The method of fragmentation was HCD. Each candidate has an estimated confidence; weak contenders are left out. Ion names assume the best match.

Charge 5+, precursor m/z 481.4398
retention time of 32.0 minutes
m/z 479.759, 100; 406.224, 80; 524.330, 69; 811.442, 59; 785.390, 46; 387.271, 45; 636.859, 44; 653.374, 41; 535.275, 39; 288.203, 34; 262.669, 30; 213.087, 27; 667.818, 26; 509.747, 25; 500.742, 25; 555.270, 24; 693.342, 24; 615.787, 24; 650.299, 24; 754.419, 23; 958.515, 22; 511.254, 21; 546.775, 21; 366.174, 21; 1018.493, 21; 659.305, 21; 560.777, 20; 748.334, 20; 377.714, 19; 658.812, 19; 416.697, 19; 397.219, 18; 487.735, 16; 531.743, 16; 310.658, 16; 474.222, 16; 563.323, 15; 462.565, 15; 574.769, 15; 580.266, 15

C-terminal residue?
Arginine, symbol R.

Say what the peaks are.
y2 +LR at 288.20 | y3 +V at 387.27 | y4 +H at 524.33 | y4++ at 262.67 | y5 +E at 653.37 | y6 +T at 754.42 | y6++ at 377.71 | y7 +G at 811.44 | y7++ at 406.22 | y8 +F at 958.52 | y8++ at 479.76 | y12++ at 693.34 | y12+++ at 462.57 | b9 at 1018.49 | b9++ at 509.75 | b11++ +PD at 615.79 | b12++ +S at 659.31 | y7-H2O++ at 397.22 | y9-NH3++ at 535.28 | y14-H2O++ at 785.39 | b9-H2O++ at 500.74 | b12-H2O++ at 650.30 | internal PD at 213.09

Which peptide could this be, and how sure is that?
APPRPC(cam)HTTPDSQFGTEHVLR, probability 0.99

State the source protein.
Extended synaptotagmin-1 (ESYT1, Q9BSJ8), residues 630 to 650.

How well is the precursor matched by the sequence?
Against the calculated m/z of 481.4383, the error is +3.2 ppm.